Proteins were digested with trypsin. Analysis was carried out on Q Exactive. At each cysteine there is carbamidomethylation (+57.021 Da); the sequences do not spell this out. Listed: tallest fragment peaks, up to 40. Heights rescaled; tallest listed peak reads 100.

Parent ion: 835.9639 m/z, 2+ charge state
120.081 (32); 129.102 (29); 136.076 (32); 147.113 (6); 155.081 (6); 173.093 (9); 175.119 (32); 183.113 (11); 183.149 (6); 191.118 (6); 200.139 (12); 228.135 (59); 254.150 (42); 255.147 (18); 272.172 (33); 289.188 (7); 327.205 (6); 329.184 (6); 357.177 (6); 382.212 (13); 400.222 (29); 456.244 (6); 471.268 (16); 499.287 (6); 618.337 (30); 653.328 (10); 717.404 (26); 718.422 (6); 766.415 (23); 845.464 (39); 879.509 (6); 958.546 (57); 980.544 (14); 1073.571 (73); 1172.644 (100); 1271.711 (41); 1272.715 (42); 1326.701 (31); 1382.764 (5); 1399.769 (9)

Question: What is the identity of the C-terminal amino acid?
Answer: Arginine (R)

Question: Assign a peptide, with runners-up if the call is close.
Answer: ATVQVVDLQVFAQPR - secure, 99%

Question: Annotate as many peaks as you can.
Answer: immonium F (120.081); b2-H2O (155.081); b2 (173.093); y1 (175.119); internal-VQ-CO (200.139); internal-VQ (228.135); b3-H2O (254.150); y2-NH3 (255.147); y2 (272.172); internal-VQV (327.205); internal-TVQ (329.184); internal-DLQ (357.177); b4-H2O (382.212); b4 (400.222); internal-VDLQ (456.244); y4 (471.268); b5 (499.287); y5 (618.337); y6 (717.404); y7 (845.464); y8 (958.546); y9 (1073.571); y10 (1172.644); b12 (1271.711); b12 iso1 (1272.715); y12-NH3 (1382.764); b13 (1399.769)

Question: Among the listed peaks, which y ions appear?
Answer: y1, y2, y4, y5, y6, y7, y8, y9 and y10.

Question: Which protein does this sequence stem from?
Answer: Synaptotagmin-1 (SYT1, Q9SKR2), residues 165 to 179; the same sequence is also encoded elsewhere (other genes: 3).

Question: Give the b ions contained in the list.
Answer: b2, b4, b5, b12 and b13.

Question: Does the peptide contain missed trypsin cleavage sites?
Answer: Zero missed sites.